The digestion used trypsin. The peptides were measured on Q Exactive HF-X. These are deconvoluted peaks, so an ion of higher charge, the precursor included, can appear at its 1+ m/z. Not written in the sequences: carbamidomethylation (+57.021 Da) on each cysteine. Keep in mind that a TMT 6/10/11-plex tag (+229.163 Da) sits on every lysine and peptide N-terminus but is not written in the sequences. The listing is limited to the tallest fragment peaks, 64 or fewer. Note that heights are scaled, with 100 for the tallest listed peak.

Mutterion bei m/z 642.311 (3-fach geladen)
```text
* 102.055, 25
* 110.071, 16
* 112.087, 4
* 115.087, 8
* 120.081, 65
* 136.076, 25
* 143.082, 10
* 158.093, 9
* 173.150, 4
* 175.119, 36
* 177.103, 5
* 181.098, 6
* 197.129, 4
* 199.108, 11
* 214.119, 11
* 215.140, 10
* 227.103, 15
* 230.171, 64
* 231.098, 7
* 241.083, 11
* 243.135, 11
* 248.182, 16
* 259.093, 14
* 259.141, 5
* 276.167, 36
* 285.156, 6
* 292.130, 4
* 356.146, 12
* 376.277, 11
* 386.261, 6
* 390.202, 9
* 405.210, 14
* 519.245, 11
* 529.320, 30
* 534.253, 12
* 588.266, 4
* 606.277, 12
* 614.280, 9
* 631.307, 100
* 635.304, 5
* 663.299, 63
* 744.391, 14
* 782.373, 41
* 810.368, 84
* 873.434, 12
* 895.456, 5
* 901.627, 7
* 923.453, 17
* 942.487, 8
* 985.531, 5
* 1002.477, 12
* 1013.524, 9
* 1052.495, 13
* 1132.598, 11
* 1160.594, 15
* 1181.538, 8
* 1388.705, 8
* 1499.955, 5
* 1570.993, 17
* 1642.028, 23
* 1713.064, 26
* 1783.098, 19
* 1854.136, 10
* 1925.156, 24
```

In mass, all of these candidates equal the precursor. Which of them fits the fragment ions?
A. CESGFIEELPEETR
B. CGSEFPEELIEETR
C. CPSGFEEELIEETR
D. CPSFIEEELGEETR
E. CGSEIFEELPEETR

CESGFIEELPEETR, candidate A. How many b and y ions does each candidate match? 16 for A, 7 for B, 6 for C, 5 for D and 13 for E.

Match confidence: 99%
Annotation: 631.31 = y5 | 810.37 = b5 | 120.08 = Imm-F | 230.17 = tag ion | 663.30 = b4 | 782.37 = a5 | 276.17 = y2 | 175.12 = y1 | 102.06 = Imm-E | 923.45 = b6 | 227.10 = int. PE | 405.21 = y3 | 259.09 = int. EE | 744.39 = y6 | 1052.50 = b7 | 1002.48 = y8 | 606.28 = b3 | 356.15 = int. PEE | 873.43 = y7 | 534.25 = y4 | 519.25 = b2 | 243.14 = int. IE | 241.08 = int. EE-H2O | 199.11 = int. PE-CO | 215.14 = int. IE-CO | 614.28 = y5-NH3 | 390.20 = b1 | 158.09 = y1-NH3 | 1181.54 = b8 | 231.10 = int. ET | 259.14 = y2-NH3 | 635.30 = a4 | 895.46 = a6 | 112.09 = Imm-R-NH3 | 292.13 = int. SGF | 588.27 = b3-H2O